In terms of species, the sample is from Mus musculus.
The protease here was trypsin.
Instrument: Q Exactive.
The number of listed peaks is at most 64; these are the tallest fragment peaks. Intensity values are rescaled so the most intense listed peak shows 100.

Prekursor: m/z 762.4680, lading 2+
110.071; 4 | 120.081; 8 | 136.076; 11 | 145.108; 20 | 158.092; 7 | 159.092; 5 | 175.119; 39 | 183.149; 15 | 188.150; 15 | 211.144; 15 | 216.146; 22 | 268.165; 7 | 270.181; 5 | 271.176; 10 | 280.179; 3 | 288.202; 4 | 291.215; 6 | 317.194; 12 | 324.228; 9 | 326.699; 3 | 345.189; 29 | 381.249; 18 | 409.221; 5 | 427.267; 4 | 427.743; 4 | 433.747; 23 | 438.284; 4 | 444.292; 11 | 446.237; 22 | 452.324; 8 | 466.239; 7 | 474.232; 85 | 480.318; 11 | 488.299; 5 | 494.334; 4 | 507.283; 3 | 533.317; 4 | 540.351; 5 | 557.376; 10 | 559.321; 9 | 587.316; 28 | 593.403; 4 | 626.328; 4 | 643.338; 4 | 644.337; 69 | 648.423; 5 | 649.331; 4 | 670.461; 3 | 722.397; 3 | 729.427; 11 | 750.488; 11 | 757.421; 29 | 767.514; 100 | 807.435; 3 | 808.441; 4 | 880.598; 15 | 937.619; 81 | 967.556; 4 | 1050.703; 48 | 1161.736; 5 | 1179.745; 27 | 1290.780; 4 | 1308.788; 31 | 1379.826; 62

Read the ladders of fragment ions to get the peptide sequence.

The uncharged mass of the precursor at m/z 762.4680 (2+) is 1522.921 Da.

y series, C-terminal residue first, counted from water plus a proton (19.018):
y1 175.119: +156.101 = R
y2 288.202: +113.083 = L/I
y 444.292: +156.090 = a gap that may be R, or G + V (this step gives no order)
y 557.376: +113.084 = L/I
y 670.461: +113.085 = L/I
y 767.514: +97.053 = P
y 880.598: +113.084 = L/I
y 937.619: +57.021 = G
y 1050.703: +113.084 = L/I
y 1179.745: +129.042 = E
y 1308.788: +129.043 = E
MH+ exceeds the last y ion by 215.14, corresponding to A with the terminal +144.10

In the b series, reading runs from the N-terminus and begins at a proton (1.007):
b1 216.146: +215.139 = A with the terminal +144.10
b2 345.189: +129.043 = E
b3 474.232: +129.043 = E
b4 587.316: +113.084 = L/I
b5 644.337: +57.021 = G
b6 757.421: +113.084 = L/I
b8 967.556: +210.135 = a gap that may be L/I + P (this step gives no order)

From these steps alone: [+144.1021]-AEELGLPLL(156.090 Da)LR. Leu and Ile weigh the same, so both are written L.

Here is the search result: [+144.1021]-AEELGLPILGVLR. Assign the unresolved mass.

156.090 Da is GV, whose residues add up to 156.090.
Peptide mass: 1522.920 Da (calculated).

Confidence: 99%
Fragment matches: tag ion = 145.108, y1-NH3 = 158.092, y1 = 175.119, int. LP-CO = 183.149, a1 = 188.150, int. LP = 211.144, b1 = 216.146, int. GLP = 268.165, int. LGV = 270.181, y2-NH3 = 271.176, y2 = 288.202, a2 = 317.194, int. LPI = 324.228, b2 = 345.189, int. LGLP = 381.249, y4-NH3 = 427.267, y4 = 444.292, a3 = 446.237, b3 = 474.232, int. PILGV = 480.318, y5-NH3 = 540.351, y5 = 557.376, a4 = 559.321, b4 = 587.316, int. PILGVL = 593.403, b5-H2O = 626.328, b5 = 644.337, y6 = 670.461, a6 = 729.427, y7-NH3 = 750.488, b6 = 757.421, y7 = 767.514, y8 = 880.598, y9 = 937.619, b8 = 967.556, y10 = 1050.703, y11-H2O = 1161.736, y11 = 1179.745, y12-H2O = 1290.780, y12 = 1308.788